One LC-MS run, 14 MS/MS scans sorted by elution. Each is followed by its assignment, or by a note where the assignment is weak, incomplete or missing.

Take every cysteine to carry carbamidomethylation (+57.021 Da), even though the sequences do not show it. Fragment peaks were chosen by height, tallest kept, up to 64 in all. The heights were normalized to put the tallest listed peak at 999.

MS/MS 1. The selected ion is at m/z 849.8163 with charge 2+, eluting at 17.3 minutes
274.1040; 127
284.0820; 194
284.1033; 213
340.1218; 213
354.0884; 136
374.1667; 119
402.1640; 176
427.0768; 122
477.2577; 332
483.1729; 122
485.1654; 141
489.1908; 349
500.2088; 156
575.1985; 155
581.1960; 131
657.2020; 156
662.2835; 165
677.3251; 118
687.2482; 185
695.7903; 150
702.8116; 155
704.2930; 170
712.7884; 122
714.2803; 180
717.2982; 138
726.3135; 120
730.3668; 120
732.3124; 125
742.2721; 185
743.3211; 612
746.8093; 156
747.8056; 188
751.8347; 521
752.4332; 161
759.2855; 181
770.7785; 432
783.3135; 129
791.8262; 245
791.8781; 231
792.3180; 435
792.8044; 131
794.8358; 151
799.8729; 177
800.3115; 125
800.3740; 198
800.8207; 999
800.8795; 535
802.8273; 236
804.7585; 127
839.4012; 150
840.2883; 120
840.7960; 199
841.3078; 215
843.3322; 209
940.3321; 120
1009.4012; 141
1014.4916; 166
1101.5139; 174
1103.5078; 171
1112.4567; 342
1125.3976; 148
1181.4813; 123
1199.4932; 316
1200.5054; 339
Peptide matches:
#1 TGNESGS[+79.9663]NLS[+79.9663]DSGSVK (55%)
#2 TGNESGS[+79.9663]NLSDS[+79.9663]GSVK (15%)
#3 TGNESGS[+79.9663]NLSDSGS[+79.9663]VK (10%)
#4 something else (20%)
Identified fragments under the best match: y_5 = 477.2577, y_7 = 759.2855, y_14++ = 770.7785, b_4 = 402.1640, b_5 = 489.1908, b_9 = 940.3321, y_7-NH3 = 742.2721, y_11-H3PO4 = 1112.4567, y_12-H3PO4 = 1199.4932, a_4 = 374.1667, parent-H3PO4++ = 800.8207, parent-H2O++ = 840.7960, parent-NH3++ = 841.3078, y_12-H3PO4 isotope = 1200.5054

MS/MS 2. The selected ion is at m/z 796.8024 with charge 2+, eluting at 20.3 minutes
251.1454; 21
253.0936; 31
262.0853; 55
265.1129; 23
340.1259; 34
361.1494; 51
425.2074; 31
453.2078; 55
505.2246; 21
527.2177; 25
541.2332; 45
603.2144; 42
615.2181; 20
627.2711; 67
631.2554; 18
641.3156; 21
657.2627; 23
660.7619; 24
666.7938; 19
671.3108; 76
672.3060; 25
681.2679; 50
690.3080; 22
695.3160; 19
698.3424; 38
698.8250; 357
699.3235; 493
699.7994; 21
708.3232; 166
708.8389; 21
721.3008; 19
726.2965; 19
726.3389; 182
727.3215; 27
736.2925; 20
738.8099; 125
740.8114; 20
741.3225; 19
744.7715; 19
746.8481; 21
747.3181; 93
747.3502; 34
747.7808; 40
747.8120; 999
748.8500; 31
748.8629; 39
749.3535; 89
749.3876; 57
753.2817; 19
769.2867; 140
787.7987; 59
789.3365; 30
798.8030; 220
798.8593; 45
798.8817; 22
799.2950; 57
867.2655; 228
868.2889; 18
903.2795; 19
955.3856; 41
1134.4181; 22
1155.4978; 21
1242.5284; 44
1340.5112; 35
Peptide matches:
#1 HDSLSSVPS[+79.9663]SSS[+79.9663]SR (25%)
#2 HDSLSSVPS[+79.9663]SSSS[+79.9663]R (25%)
#3 HDSLSSVPS[+79.9663]SS[+79.9663]SSR (20%)
#4 HDSLSSVPS[+79.9663]S[+79.9663]SSSR (15%)
#5 something else (15%)
Identified fragments under the best match: y_5 = 603.2144, y_7 = 867.2655, y_12 = 1340.5112, b_2 = 253.0936, b_3 = 340.1259, b_4 = 453.2078, b_6 = 627.2711, b_7 = 726.3389, y_7-H3PO4 = 769.2867, y_9-H3PO4 = 955.3856, y_11-H3PO4 = 1155.4978, y_12-H3PO4 = 1242.5284, b_7-H2O = 708.3232, b_13-H3PO4++ = 660.7619, a_7 = 698.3424, parent-H3PO4++ = 747.8120, parent-H2O++ = 787.7987

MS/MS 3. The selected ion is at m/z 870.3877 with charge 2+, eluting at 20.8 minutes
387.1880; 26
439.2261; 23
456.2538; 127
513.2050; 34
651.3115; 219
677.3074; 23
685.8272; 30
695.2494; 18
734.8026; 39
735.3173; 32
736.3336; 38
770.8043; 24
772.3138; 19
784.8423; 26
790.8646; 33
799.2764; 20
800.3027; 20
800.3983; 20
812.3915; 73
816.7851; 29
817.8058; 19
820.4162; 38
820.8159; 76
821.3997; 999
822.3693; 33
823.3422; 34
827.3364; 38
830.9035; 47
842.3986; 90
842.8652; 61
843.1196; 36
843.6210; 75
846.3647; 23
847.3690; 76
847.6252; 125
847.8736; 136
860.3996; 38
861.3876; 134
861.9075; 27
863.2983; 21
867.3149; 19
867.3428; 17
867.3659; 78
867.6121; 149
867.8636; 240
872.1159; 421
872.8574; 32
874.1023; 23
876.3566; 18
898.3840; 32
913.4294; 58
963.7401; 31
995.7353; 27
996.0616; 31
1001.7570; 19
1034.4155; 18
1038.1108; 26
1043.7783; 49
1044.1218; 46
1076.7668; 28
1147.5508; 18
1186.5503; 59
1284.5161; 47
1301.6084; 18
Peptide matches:
#1 ATVS[+79.9663]PGPHAGEAEPPSR (90%)
Identified fragments: y_4 = 456.2538, y_8 = 842.3986, y_9 = 913.4294, y_11 = 1147.5508, y_13 = 1301.6084, y_13++ = 651.3115, y_14++ = 734.8026, b_8 = 827.3364, b_9 = 898.3840, b_13 = 1284.5161, y_4-NH3 = 439.2261, y_14-H3PO4++ = 685.8272, b_9-H3PO4 = 800.3983, b_13-H3PO4 = 1186.5503, parent-H3PO4++ = 821.3997, parent-H2O++ = 861.3876

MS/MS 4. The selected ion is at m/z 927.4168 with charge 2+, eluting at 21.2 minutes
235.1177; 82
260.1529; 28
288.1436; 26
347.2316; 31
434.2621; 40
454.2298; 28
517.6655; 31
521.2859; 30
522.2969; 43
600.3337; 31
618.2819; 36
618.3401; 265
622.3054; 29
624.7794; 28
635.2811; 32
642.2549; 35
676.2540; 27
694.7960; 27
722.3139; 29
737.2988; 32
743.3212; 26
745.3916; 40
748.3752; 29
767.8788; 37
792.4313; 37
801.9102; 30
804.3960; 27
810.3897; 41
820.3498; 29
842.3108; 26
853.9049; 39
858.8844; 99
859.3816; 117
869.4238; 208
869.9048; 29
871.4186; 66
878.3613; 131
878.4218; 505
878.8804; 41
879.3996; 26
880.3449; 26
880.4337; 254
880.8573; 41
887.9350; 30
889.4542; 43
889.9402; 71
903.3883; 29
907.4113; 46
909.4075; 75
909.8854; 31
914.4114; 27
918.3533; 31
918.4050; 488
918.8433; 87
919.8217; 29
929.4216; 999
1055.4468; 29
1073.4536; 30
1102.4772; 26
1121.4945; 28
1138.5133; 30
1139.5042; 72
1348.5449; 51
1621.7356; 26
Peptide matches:
#1 HPASLTSSGSSGS[+79.9663]PSSSIK (55%)
#2 HPASLTSSGS[+79.9663]SGSPSSSIK (15%)
#3 HPASLTSSGSS[+79.9663]GSPSSSIK (10%)
#4 something else (20%)
Identified fragments under the best match: y_3 = 347.2316, y_4 = 434.2621, y_5 = 521.2859, y_6 = 618.3401, y_11 = 1073.4536, y_14 = 1348.5449, y_18++ = 858.8844, b_2 = 235.1177, y_6-H2O = 600.3337, y_11-H2O = 1055.4468, y_15-H2O++ = 722.3139, b_3-H2O = 288.1436, b_10-H2O = 907.4113, b_13-H3PO4 = 1138.5133, b_14-H3PO4++ = 618.2819, parent-H3PO4++ = 878.4218, parent-H2O++ = 918.4050, y_18++ isotope = 859.3816

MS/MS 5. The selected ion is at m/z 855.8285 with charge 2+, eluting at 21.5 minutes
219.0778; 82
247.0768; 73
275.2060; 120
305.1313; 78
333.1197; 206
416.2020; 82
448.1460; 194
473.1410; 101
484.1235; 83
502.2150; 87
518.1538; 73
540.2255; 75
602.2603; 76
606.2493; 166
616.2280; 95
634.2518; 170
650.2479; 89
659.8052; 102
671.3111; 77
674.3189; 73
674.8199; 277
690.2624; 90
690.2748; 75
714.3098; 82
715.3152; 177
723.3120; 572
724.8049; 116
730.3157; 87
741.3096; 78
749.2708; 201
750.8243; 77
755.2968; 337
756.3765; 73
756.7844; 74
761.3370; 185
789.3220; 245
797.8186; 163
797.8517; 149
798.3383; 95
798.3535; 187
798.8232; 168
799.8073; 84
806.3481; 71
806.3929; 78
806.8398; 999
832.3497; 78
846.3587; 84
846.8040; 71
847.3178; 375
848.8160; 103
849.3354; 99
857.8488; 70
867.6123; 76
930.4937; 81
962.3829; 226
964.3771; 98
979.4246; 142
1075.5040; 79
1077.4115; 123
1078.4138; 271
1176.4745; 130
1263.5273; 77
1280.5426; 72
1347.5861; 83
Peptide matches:
#1 NSMDSVDSCCS[+79.9663]LKK (85%)
#2 NSMDSVDS[+79.9663]CCSLKK (15%)
Identified fragments under the best match: y_2 = 275.2060, y_5 = 715.3152, y_7 = 962.3829, y_8 = 1077.4115, y_9 = 1176.4745, y_10 = 1263.5273, y_12++ = 755.2968, y_13++ = 798.8232, b_3 = 333.1197, b_4 = 448.1460, b_6 = 634.2518, b_7 = 749.2708, y_8-H3PO4 = 979.4246, y_11-H3PO4 = 1280.5426, b_5-NH3 = 518.1538, b_6-H2O = 616.2280, a_3 = 305.1313, a_6 = 606.2493, parent-H3PO4++ = 806.8398, parent-NH3++ = 847.3178, int. SM = 219.0778

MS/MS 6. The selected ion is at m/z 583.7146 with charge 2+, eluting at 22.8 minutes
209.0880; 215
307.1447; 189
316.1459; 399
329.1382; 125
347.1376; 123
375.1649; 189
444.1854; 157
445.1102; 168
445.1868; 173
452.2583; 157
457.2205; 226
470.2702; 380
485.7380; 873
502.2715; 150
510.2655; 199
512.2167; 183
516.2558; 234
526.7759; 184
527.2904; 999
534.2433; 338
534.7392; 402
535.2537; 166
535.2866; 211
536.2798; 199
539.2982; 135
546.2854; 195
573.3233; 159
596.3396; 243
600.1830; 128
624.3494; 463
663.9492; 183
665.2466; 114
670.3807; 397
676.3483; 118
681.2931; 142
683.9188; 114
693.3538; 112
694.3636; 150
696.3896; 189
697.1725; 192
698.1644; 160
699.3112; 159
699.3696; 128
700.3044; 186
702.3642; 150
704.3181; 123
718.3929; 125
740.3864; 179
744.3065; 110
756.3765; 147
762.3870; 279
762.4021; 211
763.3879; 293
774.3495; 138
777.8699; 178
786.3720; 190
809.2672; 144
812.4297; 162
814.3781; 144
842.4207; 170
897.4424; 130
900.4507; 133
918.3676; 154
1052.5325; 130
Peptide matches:
#1 [-17.0265]-QPS[+79.9663]S[+79.9663]PGPTPR (90%)
Identified fragments: y_4 = 470.2702, y_5 = 527.2904, y_6 = 624.3494, b_2 = 209.0880, b_6 = 697.1725, y_4-H2O = 452.2583, y_5-NH3 = 510.2655, b_4-H3PO4 = 445.1102, parent-H3PO4++ = 534.7392

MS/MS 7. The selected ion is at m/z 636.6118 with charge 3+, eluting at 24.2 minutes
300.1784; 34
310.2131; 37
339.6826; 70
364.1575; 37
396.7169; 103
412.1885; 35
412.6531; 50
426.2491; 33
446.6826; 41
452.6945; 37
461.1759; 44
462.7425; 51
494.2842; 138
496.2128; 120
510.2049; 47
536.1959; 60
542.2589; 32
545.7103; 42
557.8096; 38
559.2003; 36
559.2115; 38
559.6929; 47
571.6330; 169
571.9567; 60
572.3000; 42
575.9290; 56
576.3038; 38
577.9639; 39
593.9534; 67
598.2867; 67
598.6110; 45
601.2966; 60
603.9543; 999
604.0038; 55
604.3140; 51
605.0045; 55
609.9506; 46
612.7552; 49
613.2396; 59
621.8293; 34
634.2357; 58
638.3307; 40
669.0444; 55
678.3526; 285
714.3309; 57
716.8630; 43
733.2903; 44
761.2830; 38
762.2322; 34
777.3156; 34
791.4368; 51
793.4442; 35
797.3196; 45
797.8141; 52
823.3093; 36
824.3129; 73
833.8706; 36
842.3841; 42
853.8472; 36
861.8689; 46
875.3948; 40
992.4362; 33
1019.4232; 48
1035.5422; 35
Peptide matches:
#1 ANS[+79.9663]KSEGS[+79.9663]PVLPHEPAK (70%)
#2 ANSKS[+79.9663]EGS[+79.9663]PVLPHEPAK (15%)
#3 something else (15%)
Identified fragments under the best match: y_6 = 678.3526, y_6++ = 339.6826, y_7 = 791.4368, y_9++ = 494.2842, y_13++ = 714.3309, y_15++ = 861.8689, b_10++ = 559.2003, b_14++ = 797.3196, y_12-H3PO4++ = 621.8293, b_10-H3PO4 = 1019.4232, b_10-H3PO4++ = 510.2049, parent-H3PO4+++ = 603.9543, int. PVL = 310.2131, b_14++ isotope = 797.8141

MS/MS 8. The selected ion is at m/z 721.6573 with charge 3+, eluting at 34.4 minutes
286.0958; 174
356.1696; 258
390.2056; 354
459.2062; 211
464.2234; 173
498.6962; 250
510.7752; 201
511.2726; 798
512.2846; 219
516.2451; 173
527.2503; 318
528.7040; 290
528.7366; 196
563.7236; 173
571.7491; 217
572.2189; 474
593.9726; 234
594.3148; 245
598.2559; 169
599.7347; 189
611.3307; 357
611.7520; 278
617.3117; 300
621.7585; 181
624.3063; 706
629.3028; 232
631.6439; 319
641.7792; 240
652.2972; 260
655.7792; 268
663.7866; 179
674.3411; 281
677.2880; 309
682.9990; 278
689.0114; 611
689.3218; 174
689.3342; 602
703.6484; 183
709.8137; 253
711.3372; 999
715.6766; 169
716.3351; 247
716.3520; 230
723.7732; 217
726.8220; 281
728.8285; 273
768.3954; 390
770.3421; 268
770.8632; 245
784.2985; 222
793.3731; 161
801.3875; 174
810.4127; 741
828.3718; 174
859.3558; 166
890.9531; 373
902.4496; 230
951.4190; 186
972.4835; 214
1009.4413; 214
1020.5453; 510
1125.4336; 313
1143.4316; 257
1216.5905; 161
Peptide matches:
#1 SES[+79.9663]PFRETEPLVSPHQDK (55%)
#2 S[+79.9663]ESPFRETEPLVSPHQDK (45%)
Identified fragments under the best match: y_4 = 527.2503, y_5 = 624.3063, y_6 = 711.3372, y_6++ = 356.1696, y_7 = 810.4127, y_9 = 1020.5453, y_9++ = 510.7752, y_13++ = 768.3954, y_15+++ = 593.9726, b_6 = 784.2985, b_9 = 1143.4316, b_9++ = 572.2189, b_11++ = 677.2880, b_12++ = 726.8220, b_13++ = 770.3421, b_16++ = 951.4190, y_7-NH3 = 793.3731, y_11-NH3++ = 617.3117, b_8-H2O++ = 498.6962, b_9-H2O = 1125.4336, b_10-H3PO4++ = 571.7491, parent-H3PO4+++ = 689.0114

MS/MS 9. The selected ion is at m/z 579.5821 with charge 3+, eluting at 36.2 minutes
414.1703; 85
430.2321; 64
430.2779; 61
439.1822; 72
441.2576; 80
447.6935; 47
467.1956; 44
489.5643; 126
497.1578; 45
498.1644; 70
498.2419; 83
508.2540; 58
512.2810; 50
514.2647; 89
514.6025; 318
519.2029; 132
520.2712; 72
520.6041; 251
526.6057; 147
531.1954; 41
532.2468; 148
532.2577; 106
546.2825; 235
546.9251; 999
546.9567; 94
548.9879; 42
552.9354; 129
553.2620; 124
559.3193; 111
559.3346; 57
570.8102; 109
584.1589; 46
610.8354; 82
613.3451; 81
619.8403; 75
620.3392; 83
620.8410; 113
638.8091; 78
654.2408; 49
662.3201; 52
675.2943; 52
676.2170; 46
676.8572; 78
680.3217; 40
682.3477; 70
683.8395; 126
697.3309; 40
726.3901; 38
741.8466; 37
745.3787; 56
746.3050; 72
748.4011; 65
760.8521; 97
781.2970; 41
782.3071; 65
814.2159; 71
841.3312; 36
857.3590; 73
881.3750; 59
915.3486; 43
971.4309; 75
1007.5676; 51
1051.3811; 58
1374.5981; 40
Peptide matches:
#1 RS[+79.9663]RPTS[+79.9663]FADELAAR (55%)
#2 RS[+79.9663]RPT[+79.9663]SFADELAAR (20%)
#3 RSRPT[+79.9663]S[+79.9663]FADELAAR (15%)
Identified fragments under the best match: y_4 = 430.2779, y_5 = 559.3193, y_7 = 745.3787, b_10++ = 654.2408, b_12++ = 746.3050, y_13-H3PO4++ = 741.8466, y_13-NH3++ = 782.3071, parent-H3PO4+++ = 546.9251

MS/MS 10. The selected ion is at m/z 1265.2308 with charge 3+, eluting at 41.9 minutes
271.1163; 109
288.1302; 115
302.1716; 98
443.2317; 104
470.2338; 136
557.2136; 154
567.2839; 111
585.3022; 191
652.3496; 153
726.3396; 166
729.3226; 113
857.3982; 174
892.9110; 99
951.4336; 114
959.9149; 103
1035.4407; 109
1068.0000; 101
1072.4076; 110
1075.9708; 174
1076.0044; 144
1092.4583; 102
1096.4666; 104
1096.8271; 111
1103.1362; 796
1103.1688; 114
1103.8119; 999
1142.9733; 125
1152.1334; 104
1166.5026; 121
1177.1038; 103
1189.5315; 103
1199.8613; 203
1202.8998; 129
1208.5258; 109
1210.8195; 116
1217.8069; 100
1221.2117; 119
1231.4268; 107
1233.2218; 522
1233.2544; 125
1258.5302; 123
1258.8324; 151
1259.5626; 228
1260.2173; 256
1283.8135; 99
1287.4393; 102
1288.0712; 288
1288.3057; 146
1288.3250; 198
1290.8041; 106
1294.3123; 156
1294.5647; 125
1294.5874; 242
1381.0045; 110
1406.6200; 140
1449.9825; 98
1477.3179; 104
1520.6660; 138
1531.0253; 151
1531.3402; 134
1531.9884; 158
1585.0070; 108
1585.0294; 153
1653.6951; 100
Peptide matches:
#1 SLTWPPSGS[+79.9663]PSHAGTTPPENGLSEHPCETEQINAK (25%)
#2 SLTWPPSGSPSHAGTT[+79.9663]PPENGLSEHPCETEQINAK (10%)
#3 SLTWPPSGSPSHAGTTPPENGLS[+79.9663]EHPCETEQINAK (10%)
#4 SLTWPPSGSPS[+79.9663]HAGTTPPENGLSEHPCETEQINAK (5%)
#5 something else (50%)
Identified fragments under the best match: y_10 = 1189.5315, y_31++ = 1653.6951, b_3 = 302.1716, b_5 = 585.3022, b_4-H2O = 470.2338, b_5-H2O = 567.2839, b_25-NH3++ = 1294.5647, parent-NH3+++ = 1259.5626

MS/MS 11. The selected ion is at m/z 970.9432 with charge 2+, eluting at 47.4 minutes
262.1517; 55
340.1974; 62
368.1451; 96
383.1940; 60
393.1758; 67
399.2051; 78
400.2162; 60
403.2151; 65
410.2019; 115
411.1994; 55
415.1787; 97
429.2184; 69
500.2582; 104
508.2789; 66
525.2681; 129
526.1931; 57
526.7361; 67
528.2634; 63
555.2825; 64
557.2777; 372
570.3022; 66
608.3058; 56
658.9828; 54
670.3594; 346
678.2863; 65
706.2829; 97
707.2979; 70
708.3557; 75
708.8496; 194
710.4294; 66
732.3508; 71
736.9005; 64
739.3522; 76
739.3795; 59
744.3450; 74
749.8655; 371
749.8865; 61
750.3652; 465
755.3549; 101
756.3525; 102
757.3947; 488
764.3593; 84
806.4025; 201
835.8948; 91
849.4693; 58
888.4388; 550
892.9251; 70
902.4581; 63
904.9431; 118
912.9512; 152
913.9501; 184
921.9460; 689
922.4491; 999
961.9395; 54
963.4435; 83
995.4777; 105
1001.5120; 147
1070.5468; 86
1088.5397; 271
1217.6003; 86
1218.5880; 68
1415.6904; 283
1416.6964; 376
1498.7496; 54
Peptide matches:
#1 SGSLT[+79.9663]PTESIMSLGTHSR (98%)
Identified fragments: y_2 = 262.1517, y_3 = 399.2051, y_4 = 500.2582, y_5 = 557.2777, y_6 = 670.3594, y_7 = 757.3947, y_8 = 888.4388, y_9 = 1001.5120, y_10 = 1088.5397, y_11 = 1217.6003, y_13 = 1415.6904, y_13++ = 708.3557, b_5 = 526.1931, y_7-H2O = 739.3795, y_10-H2O = 1070.5468, y_14-H3PO4 = 1498.7496, y_14-H3PO4++ = 749.8655, y_15-H3PO4++ = 806.4025, b_6-H3PO4 = 525.2681, b_7-H2O = 706.2829, b_8-H3PO4 = 755.3549, parent-H3PO4++ = 921.9460, parent-H2O++ = 961.9395, int. PTES = 415.1787, int. PTESI = 528.2634, y_14-H3PO4++ isotope = 750.3652, parent-H3PO4++ isotope = 922.4491, y_13 isotope = 1416.6964

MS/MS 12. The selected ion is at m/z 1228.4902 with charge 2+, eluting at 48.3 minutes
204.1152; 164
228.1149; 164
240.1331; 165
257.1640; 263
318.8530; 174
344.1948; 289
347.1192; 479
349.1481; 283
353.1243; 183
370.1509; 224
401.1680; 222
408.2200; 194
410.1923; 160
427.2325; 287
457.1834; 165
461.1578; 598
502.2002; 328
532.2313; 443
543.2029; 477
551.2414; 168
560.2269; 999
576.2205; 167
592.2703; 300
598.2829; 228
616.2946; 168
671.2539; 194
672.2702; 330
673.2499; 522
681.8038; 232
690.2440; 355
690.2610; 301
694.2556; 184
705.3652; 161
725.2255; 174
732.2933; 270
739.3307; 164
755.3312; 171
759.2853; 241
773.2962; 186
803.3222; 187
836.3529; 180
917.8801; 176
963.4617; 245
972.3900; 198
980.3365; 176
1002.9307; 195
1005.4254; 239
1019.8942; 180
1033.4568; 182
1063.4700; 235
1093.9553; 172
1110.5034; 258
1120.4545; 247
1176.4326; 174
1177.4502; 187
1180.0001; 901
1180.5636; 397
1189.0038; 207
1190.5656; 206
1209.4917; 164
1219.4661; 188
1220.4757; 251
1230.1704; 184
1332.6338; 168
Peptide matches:
#1 WCNVQSTQDEFEELTM[+15.9949]S[+79.9663]QK (90%)
Identified fragments: y_5 = 690.2610, y_6 = 803.3222, b_2 = 347.1192, b_3 = 461.1578, b_4 = 560.2269, y_3-H3PO4 = 344.1948, y_5-H3PO4 = 592.2703, y_6-H3PO4 = 705.3652, y_8-H3PO4 = 963.4617, y_9-H3PO4 = 1110.5034, b_4-NH3 = 543.2029, b_5-NH3 = 671.2539, a_4 = 532.2313, parent-H2O++ = 1219.4661

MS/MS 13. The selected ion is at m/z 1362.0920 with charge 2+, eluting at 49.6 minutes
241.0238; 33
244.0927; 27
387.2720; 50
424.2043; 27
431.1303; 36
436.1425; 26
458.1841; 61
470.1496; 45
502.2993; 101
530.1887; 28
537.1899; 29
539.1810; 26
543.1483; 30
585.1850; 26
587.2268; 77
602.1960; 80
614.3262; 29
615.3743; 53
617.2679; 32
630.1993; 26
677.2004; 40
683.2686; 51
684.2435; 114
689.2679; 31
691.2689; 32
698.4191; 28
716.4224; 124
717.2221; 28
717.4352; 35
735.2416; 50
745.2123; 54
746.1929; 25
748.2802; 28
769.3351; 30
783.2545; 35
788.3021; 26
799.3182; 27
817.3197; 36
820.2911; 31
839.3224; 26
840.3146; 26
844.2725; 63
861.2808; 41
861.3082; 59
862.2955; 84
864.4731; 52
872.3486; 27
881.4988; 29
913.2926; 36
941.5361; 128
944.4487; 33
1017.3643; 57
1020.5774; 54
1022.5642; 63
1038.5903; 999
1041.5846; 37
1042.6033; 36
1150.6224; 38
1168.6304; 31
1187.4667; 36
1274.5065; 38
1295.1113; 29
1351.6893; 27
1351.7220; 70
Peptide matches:
#1 VDENENCSSLGS[+79.9663]PSEPPQTLDLVR (60%)
#2 VDENENCSS[+79.9663]LGSPSEPPQTLDLVR (25%)
#3 VDENENCS[+79.9663]SLGSPSEPPQTLDLVR (5%)
Identified fragments under the best match: y_3 = 387.2720, y_4 = 502.2993, y_5 = 615.3743, y_6 = 716.4224, y_8 = 941.5361, y_9 = 1038.5903, y_12 = 1351.7220, b_4 = 458.1841, b_5 = 587.2268, b_7 = 861.3082, y_6-H2O = 698.4191, y_9-H2O = 1020.5774, y_10-NH3 = 1150.6224, b_6-H2O = 683.2686, b_6-NH3 = 684.2435, b_7-NH3 = 844.2725, b_9-H2O = 1017.3643, b_11-H2O = 1187.4667, b_12-H3PO4 = 1274.5065, int. EN = 244.0927

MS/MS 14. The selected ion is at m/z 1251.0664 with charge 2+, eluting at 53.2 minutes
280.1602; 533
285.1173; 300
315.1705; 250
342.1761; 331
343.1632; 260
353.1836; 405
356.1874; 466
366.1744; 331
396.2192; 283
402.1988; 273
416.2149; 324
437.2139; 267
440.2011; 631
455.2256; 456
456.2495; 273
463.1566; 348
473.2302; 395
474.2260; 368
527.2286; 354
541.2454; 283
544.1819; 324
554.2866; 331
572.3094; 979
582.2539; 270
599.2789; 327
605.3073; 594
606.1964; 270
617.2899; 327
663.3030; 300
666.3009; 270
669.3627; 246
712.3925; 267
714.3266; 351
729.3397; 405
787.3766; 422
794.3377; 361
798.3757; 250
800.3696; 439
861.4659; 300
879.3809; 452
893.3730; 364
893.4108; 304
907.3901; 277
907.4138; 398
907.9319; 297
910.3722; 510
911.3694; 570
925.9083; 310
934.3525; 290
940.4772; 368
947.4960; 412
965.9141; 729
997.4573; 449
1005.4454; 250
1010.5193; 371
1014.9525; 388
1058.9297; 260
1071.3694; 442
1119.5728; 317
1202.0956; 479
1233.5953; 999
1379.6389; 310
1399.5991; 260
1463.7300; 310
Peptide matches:
#1 GVSASAVPFTPSS[+79.9663]PLLSCSQEGSR (45%)
#2 GVSASAVPFT[+79.9663]PSSPLLSCSQEGSR (35%)
#3 GVSASAVPFTPS[+79.9663]SPLLSCSQEGSR (10%)
Identified fragments under the best match: y_6 = 663.3030, y_8 = 910.3722, y_11 = 1233.5953, y_18++ = 1014.9525, b_4 = 315.1705, b_5 = 402.1988, b_6 = 473.2302, b_7 = 572.3094, b_8 = 669.3627, y_9-H2O = 1005.4454, b_6-H2O = 455.2256, b_7-H2O = 554.2866, parent-H3PO4++ = 1202.0956, y_8 isotope = 911.3694

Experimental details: The sample is from Homo sapiens. Protease: trypsin. Mass spectrometer used: autoflex.